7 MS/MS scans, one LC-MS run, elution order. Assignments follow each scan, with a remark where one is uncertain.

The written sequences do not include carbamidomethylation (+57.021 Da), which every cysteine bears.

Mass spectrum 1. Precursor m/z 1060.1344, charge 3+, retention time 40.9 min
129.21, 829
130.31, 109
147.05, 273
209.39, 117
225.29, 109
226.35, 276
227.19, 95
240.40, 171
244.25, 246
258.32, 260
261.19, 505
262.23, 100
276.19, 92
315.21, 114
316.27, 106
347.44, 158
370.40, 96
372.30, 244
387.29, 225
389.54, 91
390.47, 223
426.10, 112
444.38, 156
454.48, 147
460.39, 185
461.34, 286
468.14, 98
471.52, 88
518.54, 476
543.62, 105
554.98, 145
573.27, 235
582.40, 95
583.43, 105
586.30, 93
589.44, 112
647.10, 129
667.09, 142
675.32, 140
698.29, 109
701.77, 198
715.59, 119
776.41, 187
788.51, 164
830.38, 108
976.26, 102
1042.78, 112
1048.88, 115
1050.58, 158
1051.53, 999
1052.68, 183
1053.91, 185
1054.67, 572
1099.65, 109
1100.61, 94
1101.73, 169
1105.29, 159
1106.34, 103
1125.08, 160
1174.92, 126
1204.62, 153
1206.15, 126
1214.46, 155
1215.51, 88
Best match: KEEGEQEVAVDEGSDENKVEAEEEGAENK with an M+1 precursor
P(correct): 85%
Competing matches: something else (confidence 15%)
Monoisotopic mass: 3176.3753 Da | Precursor neutral mass: 3177.381 Da (M+1 peak)
Peak labels: y1-H2O+ = 129.21; y2+ = 261.19; y5+ = 518.54; y4+ = 461.34; y1+ = 147.05; b2+ = 258.32; y2-NH3+ = 244.25; y3-H2O+ = 372.30; b5+ = 573.27; b3+ = 387.29; y3+ = 390.47; y7+ = 776.41; p-H2O+++ = 1053.91; b20++ = 1101.73; y14++ = 788.51; y21++ = 1125.08; b11+ = 1214.46; y11+ = 1204.62; y12++ = 667.09; y22++ = 1174.92; b10+ = 1099.65; b7+ = 830.38; b10+ isotope = 1100.61; b11+ isotope = 1215.51

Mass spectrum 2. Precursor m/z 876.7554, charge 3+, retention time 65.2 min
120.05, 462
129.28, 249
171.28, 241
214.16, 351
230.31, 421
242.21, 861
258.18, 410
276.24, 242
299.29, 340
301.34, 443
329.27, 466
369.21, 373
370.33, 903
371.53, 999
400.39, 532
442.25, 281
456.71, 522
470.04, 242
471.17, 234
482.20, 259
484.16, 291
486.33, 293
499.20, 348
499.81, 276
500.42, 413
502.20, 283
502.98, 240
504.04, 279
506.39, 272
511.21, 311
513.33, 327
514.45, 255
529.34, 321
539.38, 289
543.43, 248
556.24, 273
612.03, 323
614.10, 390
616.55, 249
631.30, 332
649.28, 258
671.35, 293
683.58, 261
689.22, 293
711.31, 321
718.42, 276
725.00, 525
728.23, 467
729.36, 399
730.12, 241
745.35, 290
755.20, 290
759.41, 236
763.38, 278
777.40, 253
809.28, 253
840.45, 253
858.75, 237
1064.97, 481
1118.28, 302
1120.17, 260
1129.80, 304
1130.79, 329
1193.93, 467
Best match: AGLQEGDQVLAVNDVDFQDIEHSK with an M+1 precursor
P(correct): 85%
Competing matches: something else (confidence 15%)
Monoisotopic mass: 2626.2511 Da | Precursor neutral mass: 2627.244 Da (M+1 peak)
Peak labels: y3+ = 371.53; b4+ = 370.33; b3+ = 242.21; y19++ or b20++ = 1064.97; y6+ = 728.23; y21++ = 1193.93; immonium F = 120.05; y4+ = 500.42; a3+ = 214.16; b5+ = 499.20; y20++ = 1129.80; b7+ = 671.35; b6-NH3+ = 539.38; b6+ = 556.24; b10++ = 506.39; b21-H2O++ = 1120.17; b5-NH3+ or y4-H2O+ = 482.20; y14++ = 809.28; b2+ or y1-H2O+ = 129.28

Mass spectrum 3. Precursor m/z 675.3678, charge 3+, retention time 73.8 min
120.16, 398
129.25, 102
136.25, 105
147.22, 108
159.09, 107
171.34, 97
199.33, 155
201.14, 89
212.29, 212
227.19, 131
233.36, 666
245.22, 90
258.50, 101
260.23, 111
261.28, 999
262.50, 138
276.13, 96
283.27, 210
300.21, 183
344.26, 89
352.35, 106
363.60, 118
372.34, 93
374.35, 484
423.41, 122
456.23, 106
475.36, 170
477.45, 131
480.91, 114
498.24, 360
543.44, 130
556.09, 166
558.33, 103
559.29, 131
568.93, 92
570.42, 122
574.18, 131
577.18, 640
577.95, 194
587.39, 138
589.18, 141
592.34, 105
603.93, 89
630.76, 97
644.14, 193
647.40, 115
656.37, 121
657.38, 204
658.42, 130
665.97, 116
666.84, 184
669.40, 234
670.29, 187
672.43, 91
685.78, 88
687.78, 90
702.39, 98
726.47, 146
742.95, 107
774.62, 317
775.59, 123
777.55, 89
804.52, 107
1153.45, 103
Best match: FLIPNASQPESK(carb)VFYLK
P(correct): 90%
Monoisotopic mass: 2023.0779 Da | Precursor neutral mass: 2023.082 Da
Peak labels: b2+ = 261.28; a2+ = 233.36; y9++ = 577.18; b3+ = 374.35; immonium F = 120.16; y5+ = 669.40; y3++ = 212.29; b7-NH3+ = 726.47; y3+ = 423.41; y4+ = 570.42; b6+ = 656.37; y12+++ = 480.91; y2+ = 260.23; y1+ = 147.22; immonium Y = 136.25; y1-H2O+ = 129.25; y13++ = 777.55

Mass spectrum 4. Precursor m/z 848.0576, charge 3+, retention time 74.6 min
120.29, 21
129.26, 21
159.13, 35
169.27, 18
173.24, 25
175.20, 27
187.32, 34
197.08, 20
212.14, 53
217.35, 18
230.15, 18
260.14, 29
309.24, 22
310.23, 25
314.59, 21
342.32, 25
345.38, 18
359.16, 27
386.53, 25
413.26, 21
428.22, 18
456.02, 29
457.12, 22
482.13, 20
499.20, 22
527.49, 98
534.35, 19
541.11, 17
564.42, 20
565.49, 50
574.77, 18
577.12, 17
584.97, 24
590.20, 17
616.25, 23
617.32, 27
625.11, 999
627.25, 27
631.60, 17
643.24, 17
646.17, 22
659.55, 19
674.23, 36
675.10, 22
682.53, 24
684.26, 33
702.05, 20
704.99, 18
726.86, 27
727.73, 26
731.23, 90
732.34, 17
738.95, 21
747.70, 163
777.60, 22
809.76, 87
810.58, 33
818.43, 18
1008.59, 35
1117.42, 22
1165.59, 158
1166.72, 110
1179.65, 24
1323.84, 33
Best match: GGPPFAFVEFEDPRDAEDAVYGR with an M+1 precursor
P(correct): 60%
Competing matches: something else (confidence 40%)
Precursor neutral mass: 2541.151 Da (M+1 peak)
Peak labels: y11++ = 625.11; y20++ = 1165.59; b6+ = 527.49; y21+++ or y7+ = 809.76; b3+ = 212.14; y5+ = 565.49; y1+ = 175.20; y12++ = 682.53; y19++ = 1117.42; b4+ = 309.24; immonium F = 120.29

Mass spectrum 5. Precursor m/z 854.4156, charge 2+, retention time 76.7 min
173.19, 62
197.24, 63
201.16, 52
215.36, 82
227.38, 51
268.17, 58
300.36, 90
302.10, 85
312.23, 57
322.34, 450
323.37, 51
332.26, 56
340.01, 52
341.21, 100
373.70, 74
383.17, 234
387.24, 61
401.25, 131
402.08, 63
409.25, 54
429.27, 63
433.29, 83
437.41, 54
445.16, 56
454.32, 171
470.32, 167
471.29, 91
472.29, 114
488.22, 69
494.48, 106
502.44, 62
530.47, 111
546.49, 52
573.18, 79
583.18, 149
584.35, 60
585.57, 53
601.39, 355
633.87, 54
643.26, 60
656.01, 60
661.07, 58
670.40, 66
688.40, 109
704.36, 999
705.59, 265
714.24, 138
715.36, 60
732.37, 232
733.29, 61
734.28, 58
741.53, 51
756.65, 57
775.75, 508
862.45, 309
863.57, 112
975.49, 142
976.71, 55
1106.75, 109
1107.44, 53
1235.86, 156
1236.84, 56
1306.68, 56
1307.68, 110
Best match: ADLTAEMISAPLGDFR with an M+1 precursor
P(correct): 90%
Monoisotopic mass: 1705.8345 Da | Precursor neutral mass: 1706.817 Da (M+1 peak)
Peak labels: y6+ = 704.36; y7+ = 775.75; y2+ = 322.34; b6+ = 601.39; y8+ = 862.45; b4-H2O+ = 383.17; b7+ = 732.37; b5-H2O+ = 454.32; y11+ = 1235.86; b6-H2O+ = 583.18; y9+ = 975.49; b7-H2O+ = 714.24; b4+ = 401.25; b5+ = 472.29; y8+ isotope = 863.57; y10+ = 1106.75; y4+ = 494.48; b3+ = 300.36; b7+ isotope = 733.29; b7-H2O+ isotope = 715.36; b6-H2O+ isotope = 584.35; y11+ isotope = 1236.84; y12+ = 1306.68; y3+ = 437.41

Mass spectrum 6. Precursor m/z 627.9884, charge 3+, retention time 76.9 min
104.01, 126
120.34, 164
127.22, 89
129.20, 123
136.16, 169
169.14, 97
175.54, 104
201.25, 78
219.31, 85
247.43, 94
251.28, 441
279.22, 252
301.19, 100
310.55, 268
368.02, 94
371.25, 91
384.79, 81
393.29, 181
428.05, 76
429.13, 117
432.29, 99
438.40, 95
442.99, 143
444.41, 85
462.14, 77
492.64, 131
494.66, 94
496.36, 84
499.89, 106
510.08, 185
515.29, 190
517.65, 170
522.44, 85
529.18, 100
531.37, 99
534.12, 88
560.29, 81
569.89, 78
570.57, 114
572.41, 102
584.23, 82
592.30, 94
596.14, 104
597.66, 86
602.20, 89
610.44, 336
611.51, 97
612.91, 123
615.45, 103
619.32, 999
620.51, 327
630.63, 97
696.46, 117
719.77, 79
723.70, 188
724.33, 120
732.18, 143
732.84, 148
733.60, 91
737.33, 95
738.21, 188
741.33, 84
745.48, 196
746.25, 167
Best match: DYNPTASVK(carb)MLPTFVR
P(correct): 80%
Competing matches: something else (confidence 20%)
Precursor neutral mass: 1880.943 Da
Peak labels: y5+ = 619.32; a2+ = 251.28; y10++ = 610.44; y5+ isotope = 620.51; b2+ = 279.22; y13++ = 745.48; b3+ = 393.29; immonium Y = 136.16; immonium F = 120.34; immonium M = 104.01; y4+ = 522.44

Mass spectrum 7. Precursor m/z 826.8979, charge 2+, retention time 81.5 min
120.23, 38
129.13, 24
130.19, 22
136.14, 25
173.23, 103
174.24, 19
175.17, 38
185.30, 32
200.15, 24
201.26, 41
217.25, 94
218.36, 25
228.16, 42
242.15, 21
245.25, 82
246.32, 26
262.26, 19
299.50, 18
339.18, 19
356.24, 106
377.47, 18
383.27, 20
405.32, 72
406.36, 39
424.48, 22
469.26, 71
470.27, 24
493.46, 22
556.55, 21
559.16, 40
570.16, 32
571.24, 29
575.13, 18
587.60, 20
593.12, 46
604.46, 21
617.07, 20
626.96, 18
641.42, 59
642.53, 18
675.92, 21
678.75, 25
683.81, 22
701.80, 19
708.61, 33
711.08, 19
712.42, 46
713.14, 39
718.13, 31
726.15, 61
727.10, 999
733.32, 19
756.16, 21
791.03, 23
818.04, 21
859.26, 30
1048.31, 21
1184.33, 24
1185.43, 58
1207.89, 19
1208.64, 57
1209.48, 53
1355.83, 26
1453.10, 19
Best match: TVPFCSTFAAFFTR with an M+1 precursor
P(correct): 40%
Competing matches: something else (confidence 60%)
Precursor neutral mass: 1651.781 Da (M+1 peak)
Peak labels: a2+ = 173.23; y3-H2O+ = 405.32; y5+ = 641.42; y6+ = 712.42; b2+ = 201.26; immonium F = 120.23; y1+ = 175.17; y10++ = 604.46; y5+ isotope = 642.53

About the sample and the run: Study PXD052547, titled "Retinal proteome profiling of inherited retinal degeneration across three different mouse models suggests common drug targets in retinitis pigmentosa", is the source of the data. Species of origin: Mus musculus. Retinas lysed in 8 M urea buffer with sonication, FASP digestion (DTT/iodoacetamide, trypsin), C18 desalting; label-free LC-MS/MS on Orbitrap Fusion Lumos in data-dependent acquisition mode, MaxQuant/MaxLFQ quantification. The protease used was trypsin. Instrument used: Orbitrap Fusion Lumos. Fragmentation used: HCD. MS2 resolution: low (0.5 m/z tolerance).